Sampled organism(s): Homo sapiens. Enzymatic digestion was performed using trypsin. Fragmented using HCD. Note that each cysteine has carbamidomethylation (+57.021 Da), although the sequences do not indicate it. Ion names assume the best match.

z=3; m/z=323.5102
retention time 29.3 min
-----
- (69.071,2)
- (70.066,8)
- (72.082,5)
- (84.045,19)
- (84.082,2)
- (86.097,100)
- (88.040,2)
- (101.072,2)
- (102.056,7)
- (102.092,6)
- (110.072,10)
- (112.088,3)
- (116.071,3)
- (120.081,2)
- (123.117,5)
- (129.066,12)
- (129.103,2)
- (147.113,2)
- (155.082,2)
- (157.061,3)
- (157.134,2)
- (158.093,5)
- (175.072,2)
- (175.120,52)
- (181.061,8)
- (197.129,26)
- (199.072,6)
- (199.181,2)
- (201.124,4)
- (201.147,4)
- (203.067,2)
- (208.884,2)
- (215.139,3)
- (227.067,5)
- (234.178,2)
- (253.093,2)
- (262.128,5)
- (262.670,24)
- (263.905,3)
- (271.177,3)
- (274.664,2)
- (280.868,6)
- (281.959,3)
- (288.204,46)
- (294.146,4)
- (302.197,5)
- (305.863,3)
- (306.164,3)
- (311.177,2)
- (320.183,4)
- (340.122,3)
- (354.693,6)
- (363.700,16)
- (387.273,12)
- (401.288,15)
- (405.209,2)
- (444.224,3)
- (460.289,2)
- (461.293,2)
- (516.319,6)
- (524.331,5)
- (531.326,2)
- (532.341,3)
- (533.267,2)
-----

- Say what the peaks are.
  y1 +R (175.120) | y2 +L (288.204) | y3 +V (387.273) | y4 +H (524.331) | y4^2 (262.670) | y5^2 +D (320.183) | y6^2 +S (363.700) | y1-NH3 (158.093) | y2-NH3 (271.177) | y5-H2O^2 (311.177) | y6-H2O^2 (354.693) | a1 (102.056) | a2 (215.139) | internal SD-CO (175.072) | internal IS (201.124) | internal SD (203.067) | internal DH (253.093) | imm V (72.082) | imm E-H2O (84.045) | imm L/I (86.097) | imm D (88.040) | imm H (110.072) | imm R-NH3 (112.088)

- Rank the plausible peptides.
  EISDHVLR [99%]

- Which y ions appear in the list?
  y1, y2, y3, y4, y5 and y6.